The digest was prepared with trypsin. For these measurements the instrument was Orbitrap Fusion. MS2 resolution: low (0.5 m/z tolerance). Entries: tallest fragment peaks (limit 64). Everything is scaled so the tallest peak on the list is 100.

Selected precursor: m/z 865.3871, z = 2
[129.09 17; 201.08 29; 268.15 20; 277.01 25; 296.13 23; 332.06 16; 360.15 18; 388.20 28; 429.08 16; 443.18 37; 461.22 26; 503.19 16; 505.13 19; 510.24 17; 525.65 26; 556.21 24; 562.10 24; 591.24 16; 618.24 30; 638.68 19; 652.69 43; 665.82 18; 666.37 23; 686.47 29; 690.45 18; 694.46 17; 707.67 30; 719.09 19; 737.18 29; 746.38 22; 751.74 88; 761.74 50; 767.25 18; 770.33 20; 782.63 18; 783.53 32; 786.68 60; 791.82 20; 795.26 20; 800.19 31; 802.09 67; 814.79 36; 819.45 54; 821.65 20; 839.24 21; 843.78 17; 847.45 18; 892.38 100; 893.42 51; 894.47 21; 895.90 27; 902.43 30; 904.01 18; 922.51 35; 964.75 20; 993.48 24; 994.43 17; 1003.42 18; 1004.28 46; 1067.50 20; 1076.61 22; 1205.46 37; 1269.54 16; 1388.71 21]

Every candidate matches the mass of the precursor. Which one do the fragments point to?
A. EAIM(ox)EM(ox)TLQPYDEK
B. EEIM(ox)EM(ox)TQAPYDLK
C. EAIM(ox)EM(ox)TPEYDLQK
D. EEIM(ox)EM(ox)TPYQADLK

C, peptide EAIM(ox)EM(ox)TPEYDLQK. b and y ion matches: 6 for A, 2 for B, 10 for C and 4 for D.

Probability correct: 99%
Fragment matches: y3 388.20, y4 503.19, y5 666.37, y6 795.26, y7 892.38, y8 993.48, y10 1269.54, b2 201.08, b4 461.22, b6 737.18, y1-H2O 129.09, b3-H2O 296.13, b4-H2O 443.18, y7 isotope 893.42, y8 isotope 994.43